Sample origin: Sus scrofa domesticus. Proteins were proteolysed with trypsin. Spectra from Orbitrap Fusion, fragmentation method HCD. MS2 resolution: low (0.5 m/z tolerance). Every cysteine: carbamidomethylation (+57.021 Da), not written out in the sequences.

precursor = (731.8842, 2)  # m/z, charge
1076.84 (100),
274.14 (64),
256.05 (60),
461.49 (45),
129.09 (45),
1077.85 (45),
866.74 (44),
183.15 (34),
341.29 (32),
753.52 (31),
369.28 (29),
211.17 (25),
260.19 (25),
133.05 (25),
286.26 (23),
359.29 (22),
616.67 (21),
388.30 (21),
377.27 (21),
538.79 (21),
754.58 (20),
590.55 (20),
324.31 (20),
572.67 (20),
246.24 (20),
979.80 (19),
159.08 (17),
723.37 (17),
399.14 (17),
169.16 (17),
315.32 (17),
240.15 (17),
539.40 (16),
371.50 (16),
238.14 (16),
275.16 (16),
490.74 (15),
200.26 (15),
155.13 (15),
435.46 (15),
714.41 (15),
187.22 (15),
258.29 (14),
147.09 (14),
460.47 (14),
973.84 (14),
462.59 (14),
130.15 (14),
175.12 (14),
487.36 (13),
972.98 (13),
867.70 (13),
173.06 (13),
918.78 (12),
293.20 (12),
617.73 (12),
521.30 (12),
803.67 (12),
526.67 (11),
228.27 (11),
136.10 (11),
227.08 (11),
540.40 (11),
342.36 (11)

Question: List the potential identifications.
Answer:
* EGSLPLLYEWQK [99%]

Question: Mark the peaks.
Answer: y8 1076.84 | b3 274.14 | y3 461.49 | y8 iso1 1077.85 | y6 866.74 | y5 753.52 | y4 590.55 | a3 246.24 | y7 979.80 | parent-H2O++ 723.37 | b2 187.22 | y3 iso1 462.59 | y6 iso1 867.70

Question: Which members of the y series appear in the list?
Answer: y3, y4, y5, y6, y7 and y8.

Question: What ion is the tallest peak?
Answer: What appears at m/z 1076.84 is y8, namely the last 8 residues (PLLYEWQK), charge 1+.

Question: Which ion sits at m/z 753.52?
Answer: The ion y5 accounts for m/z 753.52: the last 5 residues (YEWQK), charge 1+.

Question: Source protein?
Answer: CXADR Ig-like cell adhesion molecule (CXADR, A0A4X1UIP0), residues 229 to 240; it is shared, with other genes numbering 1.